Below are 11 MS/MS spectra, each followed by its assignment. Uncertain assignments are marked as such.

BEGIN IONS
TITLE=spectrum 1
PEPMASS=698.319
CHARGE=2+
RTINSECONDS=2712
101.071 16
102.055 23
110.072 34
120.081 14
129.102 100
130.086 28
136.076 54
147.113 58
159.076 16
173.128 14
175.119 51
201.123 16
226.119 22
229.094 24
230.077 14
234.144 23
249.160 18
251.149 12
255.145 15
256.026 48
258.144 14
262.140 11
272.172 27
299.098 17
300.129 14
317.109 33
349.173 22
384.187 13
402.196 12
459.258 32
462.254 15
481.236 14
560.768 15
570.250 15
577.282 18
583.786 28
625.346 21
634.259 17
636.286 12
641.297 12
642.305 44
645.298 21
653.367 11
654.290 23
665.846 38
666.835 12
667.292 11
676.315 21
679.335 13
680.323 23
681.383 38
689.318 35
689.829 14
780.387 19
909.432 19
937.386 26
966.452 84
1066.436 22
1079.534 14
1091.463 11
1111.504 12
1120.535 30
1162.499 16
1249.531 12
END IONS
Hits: no confident match

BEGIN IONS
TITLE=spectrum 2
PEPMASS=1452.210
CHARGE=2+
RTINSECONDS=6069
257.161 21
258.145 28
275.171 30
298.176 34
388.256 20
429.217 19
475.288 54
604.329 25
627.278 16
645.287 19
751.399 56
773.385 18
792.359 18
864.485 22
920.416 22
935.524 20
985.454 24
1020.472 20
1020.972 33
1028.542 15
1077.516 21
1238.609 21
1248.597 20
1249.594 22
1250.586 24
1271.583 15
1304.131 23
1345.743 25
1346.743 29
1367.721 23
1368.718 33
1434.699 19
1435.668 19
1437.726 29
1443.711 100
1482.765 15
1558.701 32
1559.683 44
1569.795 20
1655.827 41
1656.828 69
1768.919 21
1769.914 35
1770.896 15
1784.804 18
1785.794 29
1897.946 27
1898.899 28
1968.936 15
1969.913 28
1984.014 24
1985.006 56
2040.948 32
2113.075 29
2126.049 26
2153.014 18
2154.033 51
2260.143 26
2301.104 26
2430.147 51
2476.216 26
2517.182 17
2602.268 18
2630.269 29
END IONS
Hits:
1. SPLMSEFQSQISSNPELAAIFESIQK and a sodium ion in place of a proton (+21.982 Da), position not fixed by the fragments (confidence 90%)
Annotated peaks:
p-NH3^2 1443.71
y15 M+1 1656.83
y6 751.40
y18 M+1 1985.01
y4 475.29
y15 1655.83
y16 M+1 1769.91
b3 298.18
y12 M+1 1368.72
y2 275.17
y2-NH3 258.15
y5 604.33
y18 1984.01
y12 1367.72
b8 920.42
y7 864.49
b11 M+1 1249.59
y16 1768.92
y2-H2O 257.16
y8 935.52
b11 1248.60
y3 388.26
b6 645.29
b4 429.22
b20 2153.01
b7 792.36
b6-H2O 627.28

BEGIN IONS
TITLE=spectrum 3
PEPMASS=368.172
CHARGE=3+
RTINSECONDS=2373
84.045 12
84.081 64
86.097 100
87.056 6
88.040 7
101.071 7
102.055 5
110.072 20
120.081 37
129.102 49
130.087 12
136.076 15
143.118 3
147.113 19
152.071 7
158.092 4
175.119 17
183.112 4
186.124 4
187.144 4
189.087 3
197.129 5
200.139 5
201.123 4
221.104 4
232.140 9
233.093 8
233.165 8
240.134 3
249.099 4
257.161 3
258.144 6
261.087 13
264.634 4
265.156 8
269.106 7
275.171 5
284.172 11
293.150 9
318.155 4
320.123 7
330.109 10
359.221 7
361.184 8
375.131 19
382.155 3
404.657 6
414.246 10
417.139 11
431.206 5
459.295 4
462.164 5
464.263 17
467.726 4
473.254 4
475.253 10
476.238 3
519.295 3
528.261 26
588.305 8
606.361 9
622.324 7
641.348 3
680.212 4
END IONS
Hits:
1. SN[Ammonia-loss]YNLPM[Oxidation]HK (confidence 55%)
2. SNYN[Ammonia-loss]LPM[Oxidation]HK (confidence 15%)
The doubt is over which residue is modified.
Annotated peaks, assuming the first:
imm(L/I) 86.10
imm(K-NH3) 84.08
y1-H2O 129.10
y4 528.26
imm(H) 110.07
N[Ammonia-loss]YN internal 375.13
y1 147.11
y4-CH4SO 464.26
imm(Y) 136.08
y1-NH3 130.09
y2 284.17
b3-H2O 330.11
a3 320.12
imm(N) 87.06
y3 431.21
b4 462.16
y4^2 264.63
PM[Oxidation]H internal 382.16
y5 641.35

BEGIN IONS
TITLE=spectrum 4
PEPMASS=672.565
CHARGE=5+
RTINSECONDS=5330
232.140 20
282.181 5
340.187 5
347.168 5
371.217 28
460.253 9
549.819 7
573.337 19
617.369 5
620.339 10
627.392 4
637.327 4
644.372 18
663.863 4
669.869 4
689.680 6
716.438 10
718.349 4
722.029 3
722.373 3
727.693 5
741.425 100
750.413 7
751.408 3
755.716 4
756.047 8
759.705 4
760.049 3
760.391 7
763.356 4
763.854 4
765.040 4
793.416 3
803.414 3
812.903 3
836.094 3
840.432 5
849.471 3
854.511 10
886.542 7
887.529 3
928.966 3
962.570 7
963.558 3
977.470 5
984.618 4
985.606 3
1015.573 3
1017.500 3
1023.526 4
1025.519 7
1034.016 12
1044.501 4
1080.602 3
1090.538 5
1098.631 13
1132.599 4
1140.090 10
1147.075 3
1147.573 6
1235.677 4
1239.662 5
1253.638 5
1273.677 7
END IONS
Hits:
1. VLLSLEHGLW[Oxidation]APNLHFHSPNPEIPALLDGR (confidence 35%)
Annotated peaks:
y7 741.43
y7^2 371.22
y2 232.14
y5 573.34
y6 644.37
b20^2 1140.09
y8 854.51
y4 460.25
b20^3 760.39
b9 962.57
y12-H2O 1273.68
y3 347.17
PEI internal 340.19
IPA internal 282.18
b11 1235.68
b8 849.47
b19^3 722.37
y10 1080.60

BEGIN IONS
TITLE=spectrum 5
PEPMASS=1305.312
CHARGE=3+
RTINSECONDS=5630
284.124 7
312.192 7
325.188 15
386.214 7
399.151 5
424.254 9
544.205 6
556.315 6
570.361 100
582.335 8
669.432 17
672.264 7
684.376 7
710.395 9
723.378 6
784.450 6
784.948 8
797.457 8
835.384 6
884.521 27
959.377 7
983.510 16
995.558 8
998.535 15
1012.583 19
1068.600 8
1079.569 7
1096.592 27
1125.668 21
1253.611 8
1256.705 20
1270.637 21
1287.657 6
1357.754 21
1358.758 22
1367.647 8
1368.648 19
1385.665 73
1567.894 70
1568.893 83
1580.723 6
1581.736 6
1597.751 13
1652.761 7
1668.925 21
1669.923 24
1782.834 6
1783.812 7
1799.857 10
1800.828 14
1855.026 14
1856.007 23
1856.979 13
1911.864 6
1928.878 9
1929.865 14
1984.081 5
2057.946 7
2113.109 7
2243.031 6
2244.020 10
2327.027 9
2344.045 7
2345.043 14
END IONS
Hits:
1. QTRPVQSWLC[Carbamidomethyl]DPDAM[Oxidation]EQGETPLTMLQSQVPNIVK isolated at M+1 (confidence 80%)
2. QTRPVQSWLC[Carbamidomethyl]DP[Oxidation]DAMEQGETPLTMLQSQVPNIVK isolated at M+1 (confidence 10%)
The doubt is over which residue is modified.
Annotated peaks, assuming the first:
y5 570.36
y14 M+1 1568.89
y14 1567.89
y8 884.52
b9 1096.59
y15 M+1 1669.92
y12 M+1 1358.76
y12 1357.75
y10 1125.67
y15 1668.93
y11 1256.71
y9 1012.58
y6 669.43
b8 983.51
PVQ internal 325.19
y17 1855.03
VPNI internal 424.25
b6 710.40
y14^2 M+1 784.95
y9-NH3 995.56
b5 582.34
a9 1068.60
PDA internal 284.12
b3 386.21
b15-H2O 1783.81
TPL internal 312.19
b9-NH3 1079.57
PLTMLQ internal 684.38
PLTML internal 556.32
y14^2 784.45
DPDA internal 399.15

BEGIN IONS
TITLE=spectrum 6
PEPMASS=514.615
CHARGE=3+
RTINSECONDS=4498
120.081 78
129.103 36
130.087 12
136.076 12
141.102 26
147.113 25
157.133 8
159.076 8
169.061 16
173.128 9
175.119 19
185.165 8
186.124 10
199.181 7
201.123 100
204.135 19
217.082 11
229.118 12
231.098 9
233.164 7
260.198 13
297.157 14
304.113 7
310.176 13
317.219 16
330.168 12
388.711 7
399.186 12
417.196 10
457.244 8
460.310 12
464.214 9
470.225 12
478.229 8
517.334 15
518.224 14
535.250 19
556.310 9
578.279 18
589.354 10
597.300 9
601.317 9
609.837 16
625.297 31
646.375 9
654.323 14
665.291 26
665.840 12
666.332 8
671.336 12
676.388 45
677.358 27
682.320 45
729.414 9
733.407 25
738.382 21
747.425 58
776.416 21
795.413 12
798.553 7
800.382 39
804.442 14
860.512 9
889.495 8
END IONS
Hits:
1. [Carbamidomethyl]-KYDAFLASESLIK (confidence 65%)
2. K[Carbamidomethyl]YDAFLASESLIK (confidence 10%)
The doubt is over which residue is modified.
Annotated peaks, assuming the first:
imm(F) 120.08
y7 747.43
y6 676.39
b5 682.32
y1-H2O 129.10
b5-NH3 665.29
y1 147.11
b4 535.25
b4-NH3 518.22
a5 654.32
y2 260.20
y4 460.31
ESL internal 330.17
imm(Y) 136.08
y1-NH3 130.09
SESL internal 417.20
y5 589.35
b1 186.12
y8 860.51
y7-H2O 729.41
b3 464.21
SES internal 304.11

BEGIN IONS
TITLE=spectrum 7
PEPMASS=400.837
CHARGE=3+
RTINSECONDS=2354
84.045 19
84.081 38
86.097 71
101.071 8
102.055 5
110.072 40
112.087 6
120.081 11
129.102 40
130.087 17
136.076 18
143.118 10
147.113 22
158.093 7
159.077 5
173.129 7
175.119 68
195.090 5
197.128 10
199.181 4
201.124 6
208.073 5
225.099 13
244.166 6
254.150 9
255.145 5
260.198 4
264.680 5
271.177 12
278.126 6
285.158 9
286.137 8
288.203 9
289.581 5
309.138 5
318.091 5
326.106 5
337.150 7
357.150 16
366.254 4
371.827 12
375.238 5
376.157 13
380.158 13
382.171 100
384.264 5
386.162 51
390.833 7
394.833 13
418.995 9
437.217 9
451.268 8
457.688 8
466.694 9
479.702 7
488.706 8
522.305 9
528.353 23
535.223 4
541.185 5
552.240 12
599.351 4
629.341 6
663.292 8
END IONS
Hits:
1. SHEGETAYIR, carrying a calcium ion in place of two protons (+37.947 Da) at an undetermined site (confidence 90%)
Annotated peaks:
imm(L/I) 86.10
y1 175.12
imm(H) 110.07
imm(E-H2O) 84.05
imm(Y) 136.08
p-H2O^3 394.83
b2 225.10
y2-NH3 271.18
y9^3 371.83
y2 288.20
y4 522.31
y3 451.27
y8^2 488.71
y1-NH3 158.09
y8-H2O^2 479.70
imm(R-NH3) 112.09
imm(E) 102.06
b5^2 289.58

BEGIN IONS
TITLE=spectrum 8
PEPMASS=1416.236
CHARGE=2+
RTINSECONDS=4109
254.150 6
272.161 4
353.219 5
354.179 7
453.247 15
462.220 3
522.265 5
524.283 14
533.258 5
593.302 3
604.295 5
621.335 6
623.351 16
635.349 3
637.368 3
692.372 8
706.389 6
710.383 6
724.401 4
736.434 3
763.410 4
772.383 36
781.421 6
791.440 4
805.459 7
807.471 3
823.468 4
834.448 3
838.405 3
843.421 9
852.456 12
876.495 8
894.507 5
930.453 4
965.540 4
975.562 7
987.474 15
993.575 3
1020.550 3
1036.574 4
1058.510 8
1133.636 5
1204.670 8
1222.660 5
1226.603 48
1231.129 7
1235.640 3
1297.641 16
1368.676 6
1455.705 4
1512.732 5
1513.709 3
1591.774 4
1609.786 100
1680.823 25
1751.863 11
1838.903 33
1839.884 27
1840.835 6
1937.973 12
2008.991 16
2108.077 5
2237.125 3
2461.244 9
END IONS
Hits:
1. LASVPAGGAVAVSAAPGSAAPAAGSAPAAAE[Carbamidomethyl]EK (confidence 40%)
2. LASVPAGGAVAVSAAPGSAAPAAGSAPAAAEE[Carbamidomethyl]K (confidence 35%)
The doubt is over which residue is modified.
Annotated peaks, assuming the first:
y18 1609.79
y13 1226.60
y7 772.38
y21 1838.90
y19 1680.82
y14 1297.64
y23 2008.99
y10 987.47
PAGGAV internal 453.25
y22 1937.97
y20 1751.86
y29 2461.24
y8 843.42
y11 1058.51
b15-H2O 1204.67
b11-H2O 876.50
b10-H2O 805.46
b12-H2O 975.56
PAGGA internal 354.18
y29^2 1231.13
y15 1368.68
b9-H2O 706.39
b3-H2O 254.15
y4 533.26
y17 1512.73
b4-H2O 353.22
b11 894.51
b14-H2O 1133.64
y24 2108.08
y5 604.30
b10 823.47
y9 930.45
y16 1455.71
y18-H2O 1591.77
b3 272.16
b9 724.40
y3 462.22
b12 993.58
b8-H2O 635.35

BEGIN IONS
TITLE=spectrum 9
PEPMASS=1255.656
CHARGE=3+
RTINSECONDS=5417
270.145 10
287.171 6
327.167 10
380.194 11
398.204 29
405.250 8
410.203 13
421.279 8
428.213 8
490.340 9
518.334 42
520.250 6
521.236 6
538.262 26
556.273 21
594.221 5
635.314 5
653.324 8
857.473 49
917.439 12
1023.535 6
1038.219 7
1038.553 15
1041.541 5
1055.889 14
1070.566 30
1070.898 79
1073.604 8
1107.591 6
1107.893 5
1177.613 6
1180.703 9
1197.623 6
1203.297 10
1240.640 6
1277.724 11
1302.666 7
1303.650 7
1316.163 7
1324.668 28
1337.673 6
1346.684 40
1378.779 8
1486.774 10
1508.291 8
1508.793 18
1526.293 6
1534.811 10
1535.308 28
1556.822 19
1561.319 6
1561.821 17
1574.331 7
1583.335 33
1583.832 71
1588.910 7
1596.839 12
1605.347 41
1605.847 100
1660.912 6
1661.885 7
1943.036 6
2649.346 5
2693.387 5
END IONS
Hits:
1. ASPATQPPPLLPPSATGPDATVGGPAPTPLLPPSATASVK, carrying a calcium ion in place of two protons (+37.947 Da) at an undetermined site (confidence 40%)
Annotated peaks:
y34^2 M+1 1605.85
b17 1583.83
y9 857.47
PPPLL internal 518.33
y34^2 1605.35
y29^2 1346.68
PATQ internal 398.20
b6-H2O 538.26
b6 556.27
y33^2 1556.82
b16-H2O 1508.79
b5-H2O 410.20
y34-NH3^2 1596.84
b4 327.17
PAT internal 270.15
y12 1180.70
PPPL internal 405.25
y32^2 1508.29
y14 1378.78
PPLL internal 421.28
b11 1073.60
b5 428.21
b7 653.32
y18 1660.91
y29-H2O^2 1337.67
y27-H2O^2 1240.64
b7-H2O 635.31

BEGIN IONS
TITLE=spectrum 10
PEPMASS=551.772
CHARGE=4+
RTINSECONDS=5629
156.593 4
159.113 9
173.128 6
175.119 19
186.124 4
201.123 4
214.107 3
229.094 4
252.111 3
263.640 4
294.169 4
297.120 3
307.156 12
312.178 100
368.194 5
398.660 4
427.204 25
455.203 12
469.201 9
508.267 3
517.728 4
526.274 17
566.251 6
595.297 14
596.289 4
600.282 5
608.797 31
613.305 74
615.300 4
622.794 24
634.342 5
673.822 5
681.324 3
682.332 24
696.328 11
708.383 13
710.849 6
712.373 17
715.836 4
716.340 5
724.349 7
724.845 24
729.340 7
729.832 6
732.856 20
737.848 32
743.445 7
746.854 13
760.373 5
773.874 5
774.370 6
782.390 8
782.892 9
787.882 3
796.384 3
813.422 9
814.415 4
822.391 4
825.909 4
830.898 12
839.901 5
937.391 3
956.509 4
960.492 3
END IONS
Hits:
1. NNEDISIIPPLFTVSVDHR + a calcium ion in place of two protons (+37.947 Da) (site open) (confidence 90%)
Annotated peaks:
y2 312.18
y5 613.31
y3 427.20
y1 175.12
y6 712.37
y4 526.27
y5-H2O 595.30
y5^2 307.16
y7 813.42
IS-CO internal 173.13
y11^2 634.34
b2 229.09
y2-H2O 294.17
IS internal 201.12
y4^2 263.64
y2^2 156.59
y8 960.49
b8 937.39
y4-H2O 508.27
y3^2 214.11

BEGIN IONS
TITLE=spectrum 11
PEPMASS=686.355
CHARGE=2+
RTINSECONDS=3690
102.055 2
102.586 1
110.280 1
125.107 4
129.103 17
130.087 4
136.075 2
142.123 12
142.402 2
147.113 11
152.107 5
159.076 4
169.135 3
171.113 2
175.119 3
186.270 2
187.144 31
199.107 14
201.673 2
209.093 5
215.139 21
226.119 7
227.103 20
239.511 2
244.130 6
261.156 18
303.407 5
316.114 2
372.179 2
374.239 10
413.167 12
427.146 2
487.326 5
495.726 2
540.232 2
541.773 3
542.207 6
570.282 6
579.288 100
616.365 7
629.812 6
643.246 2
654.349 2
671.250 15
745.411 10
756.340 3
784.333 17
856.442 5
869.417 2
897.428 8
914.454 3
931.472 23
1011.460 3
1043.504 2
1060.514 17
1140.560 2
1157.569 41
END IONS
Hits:
1. LTPEE[Carbamidomethyl]EEILNK (confidence 65%)
2. LTPE[Carbamidomethyl]EEEILNK (confidence 5%)
The doubt is over which residue is modified.
Annotated peaks, assuming the first:
y9^2 579.29
y9 1157.57
a2 187.14
y7 931.47
b2 215.14
PE internal 227.10
y2 261.16
y1-H2O 129.10
PEE[Carbamidomethyl]EEI internal 784.33
y8 1060.51
PEE[Carbamidomethyl]EE internal 671.25
TP internal 199.11
PEE[Carbamidomethyl] internal 413.17
y1 147.11
y3 374.24
y6 745.41
y5 616.37
y2-NH3 244.13
PEE[Carbamidomethyl]E internal 542.21
y9-H2O^2 570.28
y10^2 629.81
y4 487.33
PE-H2O internal 209.09
y1-NH3 130.09
b6 756.34
y7-NH3 914.45
imm(E) 102.06
EE[Carbamidomethyl] internal 316.11
TP-CO internal 171.11
EEI internal 372.18

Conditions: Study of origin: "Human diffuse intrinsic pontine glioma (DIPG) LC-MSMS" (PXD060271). Derived from Homo sapiens. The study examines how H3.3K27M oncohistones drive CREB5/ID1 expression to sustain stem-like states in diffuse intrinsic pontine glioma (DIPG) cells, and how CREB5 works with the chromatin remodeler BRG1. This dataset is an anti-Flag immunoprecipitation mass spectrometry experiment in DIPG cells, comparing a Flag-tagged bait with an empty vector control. Proteolysis: trypsin. Instrument: Q Exactive HF (fragmentation by HCD).